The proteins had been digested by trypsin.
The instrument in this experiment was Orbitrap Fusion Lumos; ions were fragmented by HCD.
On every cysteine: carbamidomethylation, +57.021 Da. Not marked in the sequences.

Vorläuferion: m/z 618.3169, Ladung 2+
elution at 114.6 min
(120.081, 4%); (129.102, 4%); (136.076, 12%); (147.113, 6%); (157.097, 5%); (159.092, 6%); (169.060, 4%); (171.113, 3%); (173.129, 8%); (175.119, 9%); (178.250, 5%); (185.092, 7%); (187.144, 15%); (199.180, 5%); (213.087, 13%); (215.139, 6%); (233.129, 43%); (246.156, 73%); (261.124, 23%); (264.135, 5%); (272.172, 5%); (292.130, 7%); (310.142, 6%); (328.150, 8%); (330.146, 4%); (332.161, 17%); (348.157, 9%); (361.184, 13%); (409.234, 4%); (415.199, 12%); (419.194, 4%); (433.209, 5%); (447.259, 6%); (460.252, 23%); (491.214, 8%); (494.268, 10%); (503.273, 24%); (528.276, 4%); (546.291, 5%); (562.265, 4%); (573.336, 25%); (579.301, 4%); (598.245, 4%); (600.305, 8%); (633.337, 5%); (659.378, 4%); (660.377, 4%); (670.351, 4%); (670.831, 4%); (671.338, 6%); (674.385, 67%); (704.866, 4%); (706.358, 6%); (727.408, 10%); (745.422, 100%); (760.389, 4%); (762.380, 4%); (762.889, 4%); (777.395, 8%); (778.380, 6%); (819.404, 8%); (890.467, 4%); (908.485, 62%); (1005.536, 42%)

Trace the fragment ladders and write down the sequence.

For the precursor at m/z 618.3169 in charge state 2+, the neutral mass is 1234.619 Da.

y ladder (C-terminus first), start = water + proton (19.018):
y1 175.119: +156.101 = R
y2 246.156: +71.037 = A
y3 361.184: +115.028 = D
y4 460.252: +99.068 = V
y5 573.336: +113.084 = L/I
y6 674.385: +101.049 = T
y7 745.422: +71.037 = A
y8 908.485: +163.063 = Y
y9 1005.536: +97.051 = P
Between the last y ion and the whole peptide (MH+): 230.09 = maybe E + T, or M + V; order not shown

b ions in order from the N-terminus, measured from a proton (1.007):
b? 328.150: +327.143 = an unresolved gap
b? 491.214: +163.064 = Y

These steps get as far as {230.09}PYATLVDAR, leaving the gaps open. Read L as L or I.

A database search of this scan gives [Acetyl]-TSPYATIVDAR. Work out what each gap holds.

The gap of 230.09 is [Acetyl]-TS, calculated 230.090.
Peptide mass: 1234.619 Da (calculated).

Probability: 0.99
Interpreted peaks: 136.076 is imm Y, 157.097 is internal SP-CO, 175.119 is y1+, 185.092 is internal SP, 187.144 is internal TI-CO, 213.087 is b2-H2O+, 215.139 is internal TI, 233.129 is internal PY-CO, 246.156 is y2+, 261.124 is internal PY, 310.142 is b3-H2O+, 328.150 is b3+, 330.146 is internal SPY-H2O, 332.161 is internal PYA, 348.157 is internal SPY, 361.184 is y3+, 419.194 is internal SPYA, 433.209 is internal PYAT, 460.252 is y4+, 491.214 is b4+, 494.268 is y9-H2O++, 503.273 is y9++, 546.291 is internal PYATI, 573.336 is y5+, 674.385 is y6+, 727.408 is y7-H2O+, 745.422 is y7+, 890.467 is y8-H2O+, 908.485 is y8+, 1005.536 is y9+